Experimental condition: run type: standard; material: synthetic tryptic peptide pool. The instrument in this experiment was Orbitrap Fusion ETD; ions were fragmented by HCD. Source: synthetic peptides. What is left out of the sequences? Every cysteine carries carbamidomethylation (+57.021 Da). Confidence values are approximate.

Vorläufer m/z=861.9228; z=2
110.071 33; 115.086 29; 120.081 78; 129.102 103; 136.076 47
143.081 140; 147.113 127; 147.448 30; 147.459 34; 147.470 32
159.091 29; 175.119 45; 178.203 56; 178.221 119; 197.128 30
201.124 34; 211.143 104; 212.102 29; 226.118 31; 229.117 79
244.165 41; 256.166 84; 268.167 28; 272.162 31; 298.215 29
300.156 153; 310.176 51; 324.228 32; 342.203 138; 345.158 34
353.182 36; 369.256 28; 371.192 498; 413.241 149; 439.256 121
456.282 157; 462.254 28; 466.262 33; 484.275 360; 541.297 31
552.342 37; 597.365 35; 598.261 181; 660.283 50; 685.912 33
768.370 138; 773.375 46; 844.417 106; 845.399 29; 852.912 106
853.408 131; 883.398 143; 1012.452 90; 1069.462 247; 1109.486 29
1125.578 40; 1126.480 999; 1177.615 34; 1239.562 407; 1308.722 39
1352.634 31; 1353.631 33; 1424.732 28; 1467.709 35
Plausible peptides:
* AALDLLGGEDGLCQYK - very high
Theoretical neutral mass: 1721.8294 Da; Error: +0.9 ppm; Matched intensity: 76%; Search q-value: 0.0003; Order not shown by the fragments: G11-L12, C13-Q14
Assigned peaks: y10 (1126.480) | b4 (371.192) | y11 (1239.562) | b5 (484.275) | y9 (1069.462) | y4 (598.261) | a5 (456.282) | internal ALD (300.156) | internal ALDL (413.241) | y7 (883.398) | b2 (143.081) | y6 (768.370) | internal LDL (342.203) | precursor-NH3++ (853.408) | y1 (147.113) | precursor-H2O++ (852.912) | y1-H2O (129.102) | y8 (1012.452) | b3 (256.166) | internal LD (229.117) | y2 (310.176) | Y immonium (136.076) | b12 (1125.578) | b4-H2O (353.182) | b6 (597.365) | internal LD-CO (201.124) | b5-H2O (466.262) | y12 isotope (1353.631) | y12 (1352.634) | a2 (115.086)